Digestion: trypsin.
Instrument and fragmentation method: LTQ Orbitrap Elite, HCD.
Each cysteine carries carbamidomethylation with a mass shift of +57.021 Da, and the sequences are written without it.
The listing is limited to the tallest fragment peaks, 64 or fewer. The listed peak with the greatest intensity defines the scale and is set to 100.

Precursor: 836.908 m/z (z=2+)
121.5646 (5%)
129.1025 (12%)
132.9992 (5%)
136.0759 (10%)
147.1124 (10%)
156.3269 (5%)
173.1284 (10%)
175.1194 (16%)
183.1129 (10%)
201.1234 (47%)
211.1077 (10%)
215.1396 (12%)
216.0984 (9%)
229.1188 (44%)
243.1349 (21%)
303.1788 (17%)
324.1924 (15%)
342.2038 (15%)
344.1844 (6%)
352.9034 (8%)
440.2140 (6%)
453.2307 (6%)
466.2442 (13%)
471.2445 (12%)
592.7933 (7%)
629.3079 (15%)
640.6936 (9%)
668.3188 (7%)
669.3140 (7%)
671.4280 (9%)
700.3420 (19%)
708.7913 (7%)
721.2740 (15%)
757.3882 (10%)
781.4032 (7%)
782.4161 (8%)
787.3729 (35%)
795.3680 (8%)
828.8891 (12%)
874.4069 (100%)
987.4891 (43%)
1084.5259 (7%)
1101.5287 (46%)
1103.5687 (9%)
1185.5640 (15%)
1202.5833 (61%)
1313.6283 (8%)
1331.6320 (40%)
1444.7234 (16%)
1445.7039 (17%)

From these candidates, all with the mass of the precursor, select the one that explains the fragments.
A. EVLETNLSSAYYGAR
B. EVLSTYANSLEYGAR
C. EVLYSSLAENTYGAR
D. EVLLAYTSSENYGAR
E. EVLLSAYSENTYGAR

It is A, EVLETNLSSAYYGAR. The b and y ions that match come to 15 for A, 7 for B, 7 for C, 7 for D and 7 for E.

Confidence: confident, 99%
Fragment assignments: immonium Y at 136.08, y1 at 175.12, a2 at 201.12, b2-18 at 211.11, int LE-28 at 215.14, int TN at 216.10, b2 at 229.12, int LE at 243.13, y3 at 303.18, b3-18 at 324.19, b3 at 342.20, int LET at 344.18, b4-18 at 453.23, y4 at 466.24, b4 at 471.24, y11-18(2+) at 592.79, y5 at 629.31, b6-18 at 668.32, b6-17 at 669.31, y6 at 700.34, b7-18 at 781.40, y7 at 787.37, y8 at 874.41, y9 at 987.49, y10-17 at 1084.53, y10 at 1101.53, y11-17 at 1185.56, y11 at 1202.58, y12-18 at 1313.63, y12 at 1331.63, y13 at 1444.72